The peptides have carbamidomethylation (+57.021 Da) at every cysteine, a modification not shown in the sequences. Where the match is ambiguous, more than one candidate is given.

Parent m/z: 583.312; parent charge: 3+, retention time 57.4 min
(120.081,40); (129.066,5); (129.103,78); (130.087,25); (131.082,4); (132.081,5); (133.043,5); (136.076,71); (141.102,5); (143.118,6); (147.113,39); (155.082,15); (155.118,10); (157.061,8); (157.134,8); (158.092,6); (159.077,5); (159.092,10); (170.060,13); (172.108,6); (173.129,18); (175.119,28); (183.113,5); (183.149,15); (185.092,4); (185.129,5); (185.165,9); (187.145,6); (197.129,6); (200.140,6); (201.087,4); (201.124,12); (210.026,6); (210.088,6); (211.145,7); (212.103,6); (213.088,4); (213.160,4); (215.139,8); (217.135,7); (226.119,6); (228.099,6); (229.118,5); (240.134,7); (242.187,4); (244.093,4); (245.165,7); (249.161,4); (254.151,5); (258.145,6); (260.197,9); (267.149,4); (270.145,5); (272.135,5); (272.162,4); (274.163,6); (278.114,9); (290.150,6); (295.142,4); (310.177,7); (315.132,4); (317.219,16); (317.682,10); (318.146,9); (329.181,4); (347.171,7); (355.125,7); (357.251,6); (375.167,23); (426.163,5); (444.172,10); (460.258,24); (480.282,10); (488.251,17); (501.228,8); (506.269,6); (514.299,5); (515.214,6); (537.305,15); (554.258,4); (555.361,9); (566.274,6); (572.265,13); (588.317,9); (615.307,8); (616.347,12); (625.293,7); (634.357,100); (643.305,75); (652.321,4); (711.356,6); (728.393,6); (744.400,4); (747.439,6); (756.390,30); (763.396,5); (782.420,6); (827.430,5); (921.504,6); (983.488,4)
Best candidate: KAEGDAAIASSIPGYGLK [secure, 99%]
Modified residues: none
Theoretical neutral mass: 1746.9152 Da
Explained intensity: 63%
Backbone bonds with an ion: 14 of 17
Protein's organism: Treponema denticola
Observed mass: 1746.914 Da
Stretches of unproven order: K1-A2, G4-D5
Peaks accounted for: 129.103 = y1-H2O, 130.087 = y1-NH3, 131.082 = int(AS-CO), 136.076 = imm. Y, 147.113 = y1, 155.082 = int(PG), 157.134 = int(AI-CO), 159.077 = int(AS), 173.129 = int(SI-CO), 183.113 = b2-NH3, 183.149 = int(IP-CO), 185.092 = b4-NH3++, 185.129 = int(AI), 200.140 = b2, 201.087 = int(AE), 201.124 = int(SI), 211.145 = int(IP), 242.187 = y2-H2O, 244.093 = int(GDA), 254.151 = int(IAS-H2O), 260.197 = y2, 272.162 = int(IAS), 278.114 = int(GYG), 315.132 = int(GDAA), 317.219 = y3, 317.682 = y6++, 318.146 = int(PGY), 329.181 = b3, 375.167 = int(PGYG), 480.282 = y4, 488.251 = int(PGYGL), 501.228 = b5, 537.305 = y5, 554.258 = b6-H2O, 572.265 = b6, 615.307 = a7, 625.293 = b7-H2O, 634.357 = y6, 643.305 = b7, 728.393 = a8, 747.439 = y7, 756.390 = b8, 827.430 = b9, 921.504 = y9, 983.488 = b11-H2O

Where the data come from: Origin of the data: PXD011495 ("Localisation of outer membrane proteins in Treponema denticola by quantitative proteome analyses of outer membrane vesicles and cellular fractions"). Sample species: Treponema denticola ATCC 35405. The sample: strain: ATCC 35405. The protease here was trypsin. Fragment spectra were generated by HCD and measured on Q Exactive.